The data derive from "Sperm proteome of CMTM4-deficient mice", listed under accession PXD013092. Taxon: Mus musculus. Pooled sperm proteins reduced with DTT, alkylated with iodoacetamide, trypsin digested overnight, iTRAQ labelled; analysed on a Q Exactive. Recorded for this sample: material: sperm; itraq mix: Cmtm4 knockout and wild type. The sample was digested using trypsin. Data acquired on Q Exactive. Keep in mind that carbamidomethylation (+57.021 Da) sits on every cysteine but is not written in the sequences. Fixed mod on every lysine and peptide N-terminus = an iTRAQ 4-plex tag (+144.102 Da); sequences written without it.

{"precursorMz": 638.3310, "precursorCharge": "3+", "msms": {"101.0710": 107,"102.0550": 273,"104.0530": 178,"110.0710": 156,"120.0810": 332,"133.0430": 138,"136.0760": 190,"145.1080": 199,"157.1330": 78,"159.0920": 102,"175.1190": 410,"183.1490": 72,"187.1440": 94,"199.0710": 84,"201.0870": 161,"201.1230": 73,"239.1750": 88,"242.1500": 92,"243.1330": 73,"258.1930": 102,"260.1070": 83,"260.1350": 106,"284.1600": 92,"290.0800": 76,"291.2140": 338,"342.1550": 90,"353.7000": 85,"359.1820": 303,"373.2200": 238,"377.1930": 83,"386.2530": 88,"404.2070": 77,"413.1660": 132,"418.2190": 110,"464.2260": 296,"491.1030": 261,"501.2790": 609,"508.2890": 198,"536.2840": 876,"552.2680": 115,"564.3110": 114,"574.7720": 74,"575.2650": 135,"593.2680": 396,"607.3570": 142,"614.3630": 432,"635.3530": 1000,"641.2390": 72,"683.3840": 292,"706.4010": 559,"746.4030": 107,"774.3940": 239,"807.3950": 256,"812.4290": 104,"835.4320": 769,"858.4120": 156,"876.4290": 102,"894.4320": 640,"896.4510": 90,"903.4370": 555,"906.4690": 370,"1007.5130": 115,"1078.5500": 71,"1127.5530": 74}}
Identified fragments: 175.1190 y1 | 377.1930 y2 | 464.2260 y3 | 593.2680 y4 | 807.3950 y6 | 404.2070 y6^2+ | 894.4320 y7 | 1007.5130 y8 | 1078.5500 y9 | 260.1350 b1 | 373.2200 b2 | 536.2840 b3 | 635.3530 b4 | 835.4320 b6 | 906.4690 b7 | 359.1820 y2-H2O | 876.4290 y7-H2O | 508.2890 a3 | 607.3570 a4 | 201.0870 int. AE | 201.1230 int. LS | 243.1330 int. LE | 102.0550 E immonium | 136.0760 Y immonium | 159.0920 W immonium | 145.1080 intact tag
Suggested sequence: DLYVAEALSTLESW[Oxidation]R
Estimated probability: 0.90
Elemental formula: C83[13C]3H133N20[15N]O28
Monoisotopic mass: 1911.9700 Da
Error: +0.6 ppm
Bonds covered: 12 of 14
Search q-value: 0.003
Precursor neutral mass: 1911.971 Da